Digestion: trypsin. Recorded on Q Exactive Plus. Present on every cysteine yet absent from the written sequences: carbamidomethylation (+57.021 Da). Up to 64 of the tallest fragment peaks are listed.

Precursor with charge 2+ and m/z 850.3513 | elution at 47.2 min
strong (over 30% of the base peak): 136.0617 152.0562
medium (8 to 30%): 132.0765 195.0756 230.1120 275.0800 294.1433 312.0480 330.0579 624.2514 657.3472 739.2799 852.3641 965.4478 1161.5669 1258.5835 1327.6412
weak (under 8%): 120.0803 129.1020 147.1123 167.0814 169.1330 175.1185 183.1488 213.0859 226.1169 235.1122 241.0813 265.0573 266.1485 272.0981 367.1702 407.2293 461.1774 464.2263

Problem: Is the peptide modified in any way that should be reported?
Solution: Yes, the peptide carries phosphorylation on S4.

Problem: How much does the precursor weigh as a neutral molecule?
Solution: In daltons, 1698.688, from (m/z − 1.00728) × 2.

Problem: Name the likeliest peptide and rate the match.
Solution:
1) NCPS[Phospho]PVLIDCPHPN (almost certain)

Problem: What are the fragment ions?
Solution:
  230.11 y2
  367.17 y3
  464.23 y4
  624.25 y5
  739.28 y6
  852.36 y7
  965.45 y8
  1161.57 y10
  275.08 b2
  213.09 y2-NH3
  1327.64 y12-H3PO4
  461.18 internal PS[Phospho]PV